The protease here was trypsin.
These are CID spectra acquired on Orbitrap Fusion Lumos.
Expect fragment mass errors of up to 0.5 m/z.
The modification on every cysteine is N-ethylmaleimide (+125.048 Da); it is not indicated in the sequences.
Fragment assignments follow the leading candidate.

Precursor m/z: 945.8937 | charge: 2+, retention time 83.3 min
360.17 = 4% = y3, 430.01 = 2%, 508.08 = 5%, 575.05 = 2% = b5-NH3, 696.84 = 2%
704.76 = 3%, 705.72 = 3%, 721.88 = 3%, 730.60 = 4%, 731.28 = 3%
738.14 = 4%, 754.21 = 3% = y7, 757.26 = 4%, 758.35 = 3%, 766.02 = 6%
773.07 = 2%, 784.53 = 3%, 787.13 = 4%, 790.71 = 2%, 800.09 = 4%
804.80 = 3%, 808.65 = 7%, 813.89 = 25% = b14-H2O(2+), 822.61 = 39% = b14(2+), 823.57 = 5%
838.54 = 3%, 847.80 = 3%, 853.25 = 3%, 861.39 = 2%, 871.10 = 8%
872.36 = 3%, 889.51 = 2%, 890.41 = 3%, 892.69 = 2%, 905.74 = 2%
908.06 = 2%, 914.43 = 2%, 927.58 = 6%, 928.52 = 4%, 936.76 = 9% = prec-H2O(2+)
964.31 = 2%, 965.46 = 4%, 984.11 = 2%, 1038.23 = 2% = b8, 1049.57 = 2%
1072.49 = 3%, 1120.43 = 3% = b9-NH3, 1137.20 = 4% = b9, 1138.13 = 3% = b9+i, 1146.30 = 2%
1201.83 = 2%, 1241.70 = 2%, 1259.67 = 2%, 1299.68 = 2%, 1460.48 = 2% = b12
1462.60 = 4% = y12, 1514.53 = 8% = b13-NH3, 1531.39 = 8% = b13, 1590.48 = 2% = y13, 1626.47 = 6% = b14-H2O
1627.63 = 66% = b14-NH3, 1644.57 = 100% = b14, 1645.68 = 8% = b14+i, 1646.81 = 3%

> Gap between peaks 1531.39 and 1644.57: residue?
Gap: 113.18 | Match: leucine or isoleucine (L/I) | Residue mass: 113.08

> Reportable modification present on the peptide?
Negative.

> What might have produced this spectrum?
{"QGDQYSCMVGHEALPM": "near certain"}

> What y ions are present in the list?
y3, y7, y12 and y13.

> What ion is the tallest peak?
m/z 1644.57 is assigned as b14, that is, the first 14 residues (QGDQYSCMVGHEAL), charge 1+.

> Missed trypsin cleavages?
Missed sites: 0.

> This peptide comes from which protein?
Ig alpha chain C region (P01878), residues 298 to 313; it is shared, with other genes numbering 5.